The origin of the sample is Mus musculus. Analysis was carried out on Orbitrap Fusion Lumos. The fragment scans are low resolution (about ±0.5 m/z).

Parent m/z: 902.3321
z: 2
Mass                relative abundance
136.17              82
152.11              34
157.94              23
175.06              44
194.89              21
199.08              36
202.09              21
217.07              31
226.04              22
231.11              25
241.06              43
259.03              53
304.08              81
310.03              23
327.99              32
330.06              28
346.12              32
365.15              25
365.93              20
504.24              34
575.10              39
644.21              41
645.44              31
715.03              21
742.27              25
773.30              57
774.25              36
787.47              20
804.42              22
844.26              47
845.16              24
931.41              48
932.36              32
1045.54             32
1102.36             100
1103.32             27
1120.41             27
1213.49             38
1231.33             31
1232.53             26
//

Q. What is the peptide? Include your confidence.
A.
* EESEEGNSAES[Phospho]AAEER - almost certain, 99%

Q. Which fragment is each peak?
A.
- y1, 175.06
- y2, 304.08
- y4, 504.24
- y5, 575.10
- y6, 742.27
- b2, 259.03
- b3, 346.12
- y1-NH3, 157.94
- y6-H3PO4, 644.21
- y9-H3PO4, 931.41
- y10-H3PO4, 1045.54
- y11-H3PO4, 1102.36
- b2-H2O, 241.06
- b3-H2O, 327.99
- a2, 231.11
- y7-H3PO4 or y14²⁺, 773.30
- y8-H3PO4 or b8-H2O, 844.26
- y9-H3PO4 M+1, 932.36
- y11-H3PO4 M+1, 1103.32

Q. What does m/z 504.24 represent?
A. The signal at m/z 504.24 is annotated y4: the last 4 residues (AEER), charge 1+.

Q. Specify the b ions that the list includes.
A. b2 and b3.